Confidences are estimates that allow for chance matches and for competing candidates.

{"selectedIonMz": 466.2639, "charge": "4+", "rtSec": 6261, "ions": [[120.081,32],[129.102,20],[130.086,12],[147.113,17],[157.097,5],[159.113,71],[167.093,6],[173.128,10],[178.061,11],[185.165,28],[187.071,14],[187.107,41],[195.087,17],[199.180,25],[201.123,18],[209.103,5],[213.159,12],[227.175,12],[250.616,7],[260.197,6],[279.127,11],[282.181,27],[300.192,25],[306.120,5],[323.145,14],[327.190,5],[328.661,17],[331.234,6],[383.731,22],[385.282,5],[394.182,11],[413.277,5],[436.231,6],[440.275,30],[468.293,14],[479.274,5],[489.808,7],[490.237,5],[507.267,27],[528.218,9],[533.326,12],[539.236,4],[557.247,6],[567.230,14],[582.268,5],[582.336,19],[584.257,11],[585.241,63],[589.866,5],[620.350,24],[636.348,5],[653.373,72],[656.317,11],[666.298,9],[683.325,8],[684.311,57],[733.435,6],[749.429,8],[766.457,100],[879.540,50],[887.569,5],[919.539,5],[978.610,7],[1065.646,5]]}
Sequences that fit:
* GHQ[Deamidated]GFGVLSVILANHAIK - 0.70
Neutral mass: 1861.026 Da
Marked peaks: y7 = 766.457; y6 = 653.373; int(SV-CO) = 159.113; b6 = 585.241; b7 = 684.311; y8 = 879.540; int(SV) = 187.107; Imm-F = 120.081; y8++ = 440.275; int(VL-CO) = 185.165; int(VLS-H2O) = 282.181; int(IL-CO) = 199.180; int(VLS) = 300.192; y7++ = 383.731; y1-H2O = 129.102; y5 = 582.336; int(LS) = 201.123; b2 = 195.087; y1 = 147.113; int(Q[Deamidated]G) = 187.071; y4 = 468.293; int(ANH) = 323.145; b6-H2O = 567.230; y10++ = 533.326; int(IL) = 227.175; y1-NH3 = 130.086; int(VL) = 213.159; int(ANHA) = 394.182; a7 = 656.317; int(LS-CO) = 173.128; b5 = 528.218; b7-H2O = 666.298; y7-NH3 = 749.429; y9 = 978.610; y9++ = 489.808; int(LANH) = 436.231; a6 = 557.247; y2 = 260.197; y3 = 331.234; a2 = 167.093; int(LSVI) = 413.277; y10 = 1065.646; b3-H2O = 306.120; y11++ = 589.866; y6-NH3 = 636.348; int(HA) = 209.103; int(GV) = 157.097; y6++ = 327.190

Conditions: The protease used was trypsin. Spectra were acquired by HCD fragmentation; the instrument was Orbitrap Exploris 480.